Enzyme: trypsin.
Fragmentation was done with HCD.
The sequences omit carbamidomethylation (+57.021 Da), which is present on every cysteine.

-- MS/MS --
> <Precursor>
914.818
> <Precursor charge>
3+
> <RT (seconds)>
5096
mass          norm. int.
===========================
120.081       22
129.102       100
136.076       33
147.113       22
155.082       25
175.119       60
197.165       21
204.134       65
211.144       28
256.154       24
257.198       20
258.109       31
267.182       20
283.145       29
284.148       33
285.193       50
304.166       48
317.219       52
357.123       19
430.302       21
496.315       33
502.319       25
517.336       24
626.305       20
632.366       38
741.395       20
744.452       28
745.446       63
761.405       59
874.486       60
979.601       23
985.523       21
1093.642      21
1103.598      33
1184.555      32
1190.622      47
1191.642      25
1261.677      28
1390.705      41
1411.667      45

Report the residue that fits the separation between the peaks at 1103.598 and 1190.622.
With a residue mass of 87.032, serine (S) matches the gap of 87.024.

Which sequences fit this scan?
#1 (carb)-KLPLTALAQNMQEASTQLEDSLLGK, confident

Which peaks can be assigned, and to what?
147.113 (y1+), 204.134 (y2+), 317.219 (y3+), 430.302 (y4+), 517.336 (y5+), 632.366 (y6+), 761.405 (y7+), 874.486 (y8+), 1103.598 (y10+), 1190.622 (y11+), 1261.677 (y12+), 1390.705 (y13+), 285.193 (b2+), 979.601 (b9+), 1093.642 (b10+), 741.395 (b13++), 129.102 (y1-H2O+), 985.523 (y9-NH3+), 267.182 (b2-H2O+), 257.198 (a2+), 211.144 (int LP), 258.109 (int QE), 496.315 (int PLTAL)

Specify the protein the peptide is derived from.
Rho GTPase-activating protein 17 (ARHGAP17, Q68EM7), residues 68 to 92.

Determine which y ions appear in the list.
y1, y2, y3, y4, y5, y6, y7, y8, y10, y11, y12 and y13.